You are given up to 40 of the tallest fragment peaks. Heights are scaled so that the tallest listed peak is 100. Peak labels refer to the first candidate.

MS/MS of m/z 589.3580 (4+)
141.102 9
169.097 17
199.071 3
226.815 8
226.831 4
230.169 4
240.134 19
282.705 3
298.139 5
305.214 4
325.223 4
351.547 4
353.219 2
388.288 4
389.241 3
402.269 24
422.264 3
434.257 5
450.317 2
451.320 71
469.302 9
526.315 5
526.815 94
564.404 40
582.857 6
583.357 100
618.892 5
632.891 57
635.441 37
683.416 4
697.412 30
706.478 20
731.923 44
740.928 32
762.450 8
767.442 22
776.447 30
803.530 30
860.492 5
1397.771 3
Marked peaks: y1 (451.32), y2 (564.40), y2(2+) (282.71), y3 (635.44), y4 (706.48), y5 (803.53), y5(2+) (402.27), b1 (434.26), b3(2+) (469.30), b4(2+) (526.82), b5(2+) (583.36), b6(2+) (632.89), b7(2+) (697.41), b8(2+) (740.93), b9(2+) (776.45), b11(2+) (860.49), b8-H2O(2+) (731.92), b9-H2O(2+) (767.44), AP-CO internal (141.10), AP internal (169.10), APA internal (240.13), PAAL internal (353.22), intact tag (305.21)
Sequence: [TMTpro]-EAK[TMTpro]DLVESAPAALK[TMTpro] [very high]
Modifications: a TMTpro tag on the N-terminus, a TMTpro tag on K3 and a TMTpro tag on K14
Elemental formula: C87[13C]21H183N19[15N]6O31
Calculated mass: 2353.4038 Da
Explained intensity: 90%
Measured neutral mass: 2353.403 Da
Order taken from the database: A2-K3

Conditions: Digestion: trypsin. Instrument of acquisition: Orbitrap Fusion Lumos.